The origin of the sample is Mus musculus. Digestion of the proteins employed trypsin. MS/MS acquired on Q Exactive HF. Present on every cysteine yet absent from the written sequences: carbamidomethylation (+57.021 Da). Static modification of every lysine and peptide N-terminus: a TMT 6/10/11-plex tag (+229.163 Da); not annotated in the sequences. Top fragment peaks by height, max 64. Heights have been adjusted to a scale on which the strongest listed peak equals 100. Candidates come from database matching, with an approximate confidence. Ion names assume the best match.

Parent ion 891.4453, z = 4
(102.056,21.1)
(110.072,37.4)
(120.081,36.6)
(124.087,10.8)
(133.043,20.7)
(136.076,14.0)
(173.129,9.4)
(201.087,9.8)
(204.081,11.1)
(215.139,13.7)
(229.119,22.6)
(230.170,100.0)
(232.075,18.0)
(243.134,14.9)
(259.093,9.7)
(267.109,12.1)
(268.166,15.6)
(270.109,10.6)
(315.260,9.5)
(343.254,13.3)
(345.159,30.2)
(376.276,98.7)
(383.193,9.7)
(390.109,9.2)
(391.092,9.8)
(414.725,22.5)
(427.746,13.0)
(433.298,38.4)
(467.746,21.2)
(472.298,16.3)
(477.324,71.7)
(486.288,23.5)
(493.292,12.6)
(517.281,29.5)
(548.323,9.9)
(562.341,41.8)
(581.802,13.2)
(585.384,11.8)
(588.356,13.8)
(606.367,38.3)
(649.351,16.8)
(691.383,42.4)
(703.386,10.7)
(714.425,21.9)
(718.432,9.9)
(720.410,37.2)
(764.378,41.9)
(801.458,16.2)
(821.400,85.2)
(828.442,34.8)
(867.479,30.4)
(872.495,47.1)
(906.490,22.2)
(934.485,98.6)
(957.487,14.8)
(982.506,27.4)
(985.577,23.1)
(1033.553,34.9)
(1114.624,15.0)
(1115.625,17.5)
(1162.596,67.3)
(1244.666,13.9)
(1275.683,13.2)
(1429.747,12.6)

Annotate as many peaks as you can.
230.170 = cleaved tag; 376.276 = y1; 934.485 = b7; 821.400 = b6; 477.324 = y2; 1162.596 = b9; 764.378 = b5; 606.367 = y3; 720.410 = y4; 120.081 = imm(F); 1033.553 = b8; 867.479 = y5; 345.159 = int ICA; 982.506 = y6; 486.288 = b3; 229.119 = int VE; 906.490 = a7; 102.056 = imm(E); 133.043 = imm(C(cam)); 232.075 = int CA; 649.351 = b4; 243.134 = int EL; 136.076 = imm(Y); 588.356 = y3-H2O; 215.139 = int TI; 1275.683 = b10; 1429.747 = b12-H2O; 204.081 = int CA-CO; 703.386 = y4-NH3; 390.109 = int CND

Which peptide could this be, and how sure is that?
AGQYDGLVELATICALCNDSSLDFNETK
Chance of being right: 0.99

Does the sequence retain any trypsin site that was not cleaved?
None.

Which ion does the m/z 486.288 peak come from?
m/z 486.288: b3, the first 3 residues (AGQ), charge 1+.